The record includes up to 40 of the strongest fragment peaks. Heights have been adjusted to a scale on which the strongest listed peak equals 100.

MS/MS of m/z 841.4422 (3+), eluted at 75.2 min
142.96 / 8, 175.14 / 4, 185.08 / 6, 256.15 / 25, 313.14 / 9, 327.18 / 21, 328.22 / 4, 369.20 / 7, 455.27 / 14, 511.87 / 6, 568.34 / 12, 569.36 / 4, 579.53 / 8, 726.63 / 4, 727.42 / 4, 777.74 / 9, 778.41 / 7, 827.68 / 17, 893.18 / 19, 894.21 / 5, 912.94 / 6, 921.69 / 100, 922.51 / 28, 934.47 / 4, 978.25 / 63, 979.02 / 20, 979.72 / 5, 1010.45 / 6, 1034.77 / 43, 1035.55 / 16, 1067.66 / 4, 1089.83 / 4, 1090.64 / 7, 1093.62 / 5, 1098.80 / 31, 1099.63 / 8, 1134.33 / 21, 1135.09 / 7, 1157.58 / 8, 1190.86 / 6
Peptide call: [Carbamyl]-VLAQLLGMVC[Carbamidomethyl]EVRPQVHPNYR
Confidence in the match: 85%
Molecular formula: C110H180N34O30S2; Intensity explained: 68%; Bonds covered: 10 of 20; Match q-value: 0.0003; Source protein: V-type proton ATPase subunit G 2 (Atp6v1g2, Q9WTT4); Observed mass: 2521.305 Da
Fragment annotation: {"y15^2+": 921.69, "y16^2+": 978.25, "y17^2+": 1034.77, "y18^2+": 1098.80, "b2": 256.15, "y19^2+": 1134.33, "b3": 327.18, "y14^2+": 893.18, "y13^2+": 827.68, "b4": 455.27, "b5": 568.34, "b1": 142.96, "y8": 1010.45, "y20^2+": 1190.86, "y1": 175.14, "b5 M+1": 569.36}

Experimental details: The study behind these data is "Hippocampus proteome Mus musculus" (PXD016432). The sample is from Mus musculus. Digest: trypsin. Data were collected with HCD fragmentation on Orbitrap Fusion ETD. Expect fragment mass errors of up to 0.5 m/z.